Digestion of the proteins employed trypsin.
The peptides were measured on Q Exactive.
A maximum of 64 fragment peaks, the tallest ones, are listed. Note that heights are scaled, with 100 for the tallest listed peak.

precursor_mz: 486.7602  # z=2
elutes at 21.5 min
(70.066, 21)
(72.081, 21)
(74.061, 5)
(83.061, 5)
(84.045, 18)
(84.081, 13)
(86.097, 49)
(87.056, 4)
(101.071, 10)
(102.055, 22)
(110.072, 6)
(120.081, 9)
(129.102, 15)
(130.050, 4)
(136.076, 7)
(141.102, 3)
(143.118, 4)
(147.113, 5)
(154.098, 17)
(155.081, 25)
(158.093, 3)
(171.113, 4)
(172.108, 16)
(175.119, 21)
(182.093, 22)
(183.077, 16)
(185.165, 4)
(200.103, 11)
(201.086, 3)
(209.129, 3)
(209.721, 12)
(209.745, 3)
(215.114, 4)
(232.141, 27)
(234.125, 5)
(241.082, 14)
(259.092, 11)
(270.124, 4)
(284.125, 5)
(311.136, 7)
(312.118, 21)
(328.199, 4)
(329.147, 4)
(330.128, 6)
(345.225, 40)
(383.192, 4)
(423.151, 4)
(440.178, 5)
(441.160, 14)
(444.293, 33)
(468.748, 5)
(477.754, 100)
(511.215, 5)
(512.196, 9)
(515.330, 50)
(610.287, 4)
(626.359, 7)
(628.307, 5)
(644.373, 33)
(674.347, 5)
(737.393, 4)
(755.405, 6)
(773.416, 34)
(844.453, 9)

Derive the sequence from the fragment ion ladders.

Precursor m/z 486.7602, charge 2+, neutral mass 971.506 Da.

y series (read from the C-terminus; start 19.018, water plus a proton):
y1 175.119: +156.101 = R
y2 232.141: +57.022 = G
y3 345.225: +113.084 = L/I
y4 444.293: +99.068 = V
y5 515.330: +71.037 = A
y6 644.373: +129.043 = E
y7 773.416: +129.043 = E
y8 844.453: +71.037 = A
From the last y ion to the intact peptide (MH+): 128.06 = Q

From the N-terminus, the b series, with one proton (1.007) as its origin:
b2 200.103: +199.096 = a gap that fits A + Q (order open)
b3 329.147: +129.044 = E

The match is QAEEAVLGR (calculated mass 971.504 Da). These steps cannot tell L from I.

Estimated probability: 99%
Peak identities:
72.081 immonium V
84.045 immonium E-H2O
86.097 immonium L/I
101.071 a1
102.055 immonium E
143.118 int. AV-CO
158.093 y1-NH3
171.113 int. AV
172.108 a2
175.119 y1
182.093 b2-H2O
183.077 b2-NH3
200.103 b2
201.086 int. AE
215.114 y2-NH3
232.141 y2
241.082 int. EE-H2O
259.092 int. EE
311.136 b3-H2O
312.118 b3-NH3
328.199 y3-NH3
329.147 b3
330.128 int. AEE
345.225 y3
440.178 b4-H2O
441.160 b4-NH3
444.293 y4
477.754 parent-H2O++
511.215 b5-H2O
512.196 b5-NH3
515.330 y5
610.287 b6-H2O
626.359 y6-H2O
644.373 y6
755.405 y7-H2O
773.416 y7
844.453 y8